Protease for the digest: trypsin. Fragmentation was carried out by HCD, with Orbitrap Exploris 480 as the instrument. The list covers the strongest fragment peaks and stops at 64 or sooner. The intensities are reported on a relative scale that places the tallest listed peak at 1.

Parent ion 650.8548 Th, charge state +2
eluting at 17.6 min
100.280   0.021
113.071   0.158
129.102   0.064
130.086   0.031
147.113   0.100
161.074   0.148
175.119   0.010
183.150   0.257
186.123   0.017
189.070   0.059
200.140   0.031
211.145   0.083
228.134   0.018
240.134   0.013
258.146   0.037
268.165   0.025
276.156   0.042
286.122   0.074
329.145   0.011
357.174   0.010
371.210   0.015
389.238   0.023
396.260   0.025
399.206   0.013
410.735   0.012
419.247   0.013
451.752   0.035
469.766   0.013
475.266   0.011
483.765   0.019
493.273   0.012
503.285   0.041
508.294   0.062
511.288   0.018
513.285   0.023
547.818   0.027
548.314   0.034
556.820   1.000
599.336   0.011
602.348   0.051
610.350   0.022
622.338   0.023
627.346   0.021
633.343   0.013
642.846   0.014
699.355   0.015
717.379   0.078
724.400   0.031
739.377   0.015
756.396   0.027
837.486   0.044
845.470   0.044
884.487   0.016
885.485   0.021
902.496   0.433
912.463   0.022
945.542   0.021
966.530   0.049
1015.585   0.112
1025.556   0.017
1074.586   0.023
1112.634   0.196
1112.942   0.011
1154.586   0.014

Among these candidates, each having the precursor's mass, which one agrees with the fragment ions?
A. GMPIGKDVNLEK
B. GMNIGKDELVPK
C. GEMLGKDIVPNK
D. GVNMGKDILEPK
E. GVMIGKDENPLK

Candidate A. Matched b and y ions stand at 21 for A, 6 for B, 3 for C, 3 for D and 3 for E.

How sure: firm, 99%
Peaks accounted for: 147.11 = y(1), 276.16 = y(2), 389.24 = y(3), 503.29 = y(4), 602.35 = y(5), 717.38 = y(6), 845.47 = y(7), 902.50 = y(8), 451.75 = y(8)++, 1015.59 = y(9), 508.29 = y(9)++, 1112.63 = y(10), 556.82 = y(10)++, 622.34 = y(11)++, 189.07 = b(2), 286.12 = b(3), 399.21 = b(4), 699.36 = b(7), 912.46 = b(9), 1025.56 = b(10), 1154.59 = b(11), 129.10 = y(1)-H2O, 130.09 = y(1)-NH3, 258.15 = y(2)-H2O, 884.49 = y(8)-H2O, 547.82 = y(10)-H2O++, 548.31 = y(10)-NH3++, 161.07 = a(2), 371.21 = a(4), 183.15 = int(PI-CO), 186.12 = int(GK), 200.14 = int(NL-CO), 211.15 = int(PI), 228.13 = int(NL), 268.17 = int(PIG), 329.15 = int(DVN), 396.26 = int(PIGK), 511.29 = int(PIGKD)